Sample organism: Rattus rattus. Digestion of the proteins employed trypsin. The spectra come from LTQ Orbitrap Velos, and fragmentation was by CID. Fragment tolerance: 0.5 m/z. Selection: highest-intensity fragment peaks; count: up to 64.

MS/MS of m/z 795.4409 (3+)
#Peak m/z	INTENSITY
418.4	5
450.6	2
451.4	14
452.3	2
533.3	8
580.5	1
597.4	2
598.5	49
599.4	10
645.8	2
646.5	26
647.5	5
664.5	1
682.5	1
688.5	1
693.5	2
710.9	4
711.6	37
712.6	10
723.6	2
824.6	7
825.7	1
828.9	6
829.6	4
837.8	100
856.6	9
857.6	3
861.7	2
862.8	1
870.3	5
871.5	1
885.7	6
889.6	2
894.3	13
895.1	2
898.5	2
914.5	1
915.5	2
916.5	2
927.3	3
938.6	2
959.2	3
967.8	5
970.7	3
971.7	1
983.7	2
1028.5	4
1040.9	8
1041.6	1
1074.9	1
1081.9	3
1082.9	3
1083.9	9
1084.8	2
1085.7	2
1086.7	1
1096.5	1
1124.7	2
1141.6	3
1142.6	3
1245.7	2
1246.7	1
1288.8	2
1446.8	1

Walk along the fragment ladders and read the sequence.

The neutral mass of the precursor (m/z 795.4409, 3+) is 2383.301 Da.

y series, C-terminal end first, starting from the mass of water plus a proton (19.018):
y1 451.4: +432.4 = K(+304.21)
y2 598.5: +147.1 = F
y3 711.6: +113.1 = L/I
y4 824.6: +113.0 = L/I
y5 938.6: +114.0 = N
Last y -> MH+ (whole peptide): 1445.7 = an unread stretch

b ladder (N-terminus first), start = proton (1.007):
b1 418.4: +417.4 = L/I with the terminal +304.21
b2 533.3: +114.9 = D
b3 646.5: +113.2 = L/I
b5 856.6: +210.1 = a gap that fits L/I + P (order open)
b6 970.7: +114.1 = N
b7 1085.7: +115.0 = D
b8 1245.7: +160.0 = C(+57.02)
b10 1446.8: +201.1 = a gap that fits N + S (order open)

These singly charged ions give only part of the sequence: [iTRAQ8plex]-LDL<210.1>NDC[Carbamidomethyl]<201.1>NLLFK[iTRAQ8plex]. Mass does not tell L from I, so L stands for either.

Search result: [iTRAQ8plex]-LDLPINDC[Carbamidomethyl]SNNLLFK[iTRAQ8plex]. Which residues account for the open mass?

PI accounts for the 210.1 gap (calc. 210.137).
SN accounts for the 201.1 gap (calc. 201.075).
Peptide mass: 2383.303 Da (calculated).

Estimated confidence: 0.99
Matched peaks:
y1 +K[iTRAQ8plex]: 451.4
y2 +F: 598.5
y3 +L: 711.6
y4 +L: 824.6
y5 +N: 938.6
y12(2+): 870.3
b1 +[iTRAQ8plex]-L: 418.4
b2 +D: 533.3
b3 +L: 646.5
b5 +PI: 856.6
b6 +N: 970.7
b7 +D: 1085.7
b8 +C[Carbamidomethyl]: 1245.7
b10 +SN: 1446.8
b12(2+) +NL: 837.8
b13(2+) +L: 894.3
y1 iso1: 452.3
y2 iso1: 599.4
b3 iso1: 647.5
y3 iso1: 712.6
y4 iso1: 825.7
b5 iso1: 857.6
b6 iso1: 971.7
b7 iso1: 1086.7
b8 iso1: 1246.7